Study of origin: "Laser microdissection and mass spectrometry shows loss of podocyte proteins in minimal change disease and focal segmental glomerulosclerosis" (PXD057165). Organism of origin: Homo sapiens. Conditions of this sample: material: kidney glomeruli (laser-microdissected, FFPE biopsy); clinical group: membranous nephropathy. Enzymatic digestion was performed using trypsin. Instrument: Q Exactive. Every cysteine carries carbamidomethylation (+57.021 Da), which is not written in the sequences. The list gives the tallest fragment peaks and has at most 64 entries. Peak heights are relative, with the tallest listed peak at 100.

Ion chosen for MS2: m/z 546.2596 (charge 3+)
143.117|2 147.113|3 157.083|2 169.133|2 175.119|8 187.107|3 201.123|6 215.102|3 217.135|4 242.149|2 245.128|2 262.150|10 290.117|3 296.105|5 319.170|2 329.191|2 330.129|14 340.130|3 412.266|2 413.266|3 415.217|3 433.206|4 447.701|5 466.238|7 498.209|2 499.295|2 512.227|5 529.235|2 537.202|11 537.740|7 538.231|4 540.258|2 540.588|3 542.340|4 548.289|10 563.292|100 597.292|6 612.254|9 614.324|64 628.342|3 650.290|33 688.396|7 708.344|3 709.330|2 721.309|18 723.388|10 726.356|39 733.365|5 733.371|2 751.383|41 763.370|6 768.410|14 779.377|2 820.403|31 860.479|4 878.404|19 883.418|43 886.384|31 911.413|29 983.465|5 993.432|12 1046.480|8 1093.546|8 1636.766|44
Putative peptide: RGVVSDHCYPFSGR, 0.98
Mods: only the fixed ones | Formula: C70H105N23O21S | Calculated mass: 1635.7576 Da | Intensity explained: 62% | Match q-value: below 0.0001 | Organism: Homo sapiens | Measured neutral mass: 1635.757 Da | Residues the ladder does not order: R1-V4, S12-G13
Assignments: y1 = 175.119, y3 = 319.170, y4 = 466.238, y5 = 563.292, y6 = 726.356, y7 = 886.384, y8^2 = 512.227, b4 = 412.266, b5 = 499.295, b6 = 614.324, b7 = 751.383, b8 = 911.413, b9^2 = 537.740, y6-H2O = 708.344, y6-NH3 = 709.330, b6-NH3 = 597.292, b7-H2O = 733.371, b8-NH3^2 = 447.701, b9-NH3^2 = 529.235, a7 = 723.388, a8 = 883.418, p-H2O^3 = 540.258, p-NH3^3 = 540.588, p = 1636.766, int. VS = 187.107, int. PF-CO = 217.135, int. PF = 245.128